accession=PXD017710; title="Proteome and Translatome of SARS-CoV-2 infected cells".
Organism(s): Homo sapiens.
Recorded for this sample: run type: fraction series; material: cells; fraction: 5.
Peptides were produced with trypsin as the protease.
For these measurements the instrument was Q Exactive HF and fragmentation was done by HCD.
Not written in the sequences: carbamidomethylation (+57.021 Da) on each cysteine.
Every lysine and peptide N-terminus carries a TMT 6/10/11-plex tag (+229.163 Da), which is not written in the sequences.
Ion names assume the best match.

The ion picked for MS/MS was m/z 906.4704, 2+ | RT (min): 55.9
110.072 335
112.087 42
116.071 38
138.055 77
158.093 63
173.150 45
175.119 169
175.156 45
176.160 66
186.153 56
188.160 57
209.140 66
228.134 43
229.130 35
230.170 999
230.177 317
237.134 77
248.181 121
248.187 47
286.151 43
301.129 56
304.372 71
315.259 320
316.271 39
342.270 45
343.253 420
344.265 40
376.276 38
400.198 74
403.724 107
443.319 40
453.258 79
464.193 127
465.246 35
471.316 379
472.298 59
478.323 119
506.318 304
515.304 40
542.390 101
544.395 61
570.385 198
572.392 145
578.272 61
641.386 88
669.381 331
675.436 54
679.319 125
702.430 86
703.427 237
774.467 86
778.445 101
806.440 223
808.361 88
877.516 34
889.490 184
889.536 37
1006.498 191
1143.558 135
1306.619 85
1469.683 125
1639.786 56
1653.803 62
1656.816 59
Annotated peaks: 110.07 imm(H), 112.09 imm(R-NH3), 158.09 y1-NH3, 175.12 y1, 209.14 internal-HV-CO, 229.13 y2-NH3, 230.17 cleaved tag, 237.13 internal-HV, 286.15 y3-NH3, 301.13 internal-YH, 315.26 a1, 343.25 b1, 400.20 internal-YHV, 464.19 internal-YYH, 465.25 internal-HVVE, 478.32 a2, 506.32 b2, 578.27 y6, 641.39 a3, 669.38 b3, 679.32 y7, 778.45 a4, 806.44 b4, 808.36 y8, 1006.50 y10, 1143.56 y11, 1306.62 y12, 1469.68 y13
Putative IDs:
1. IYYHVVETGSMGAR (confident)
Molecular formula: C78[13C]4H127N20[15N]O23S
Precursor mass error: +1.3 ppm
Bonds covered: 8 of 13
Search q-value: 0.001
Protein: Transmembrane 9 superfamily member 2 (TM9SF2, Q99805)
Taxon: Homo sapiens
Neutral mass: 1810.926 Da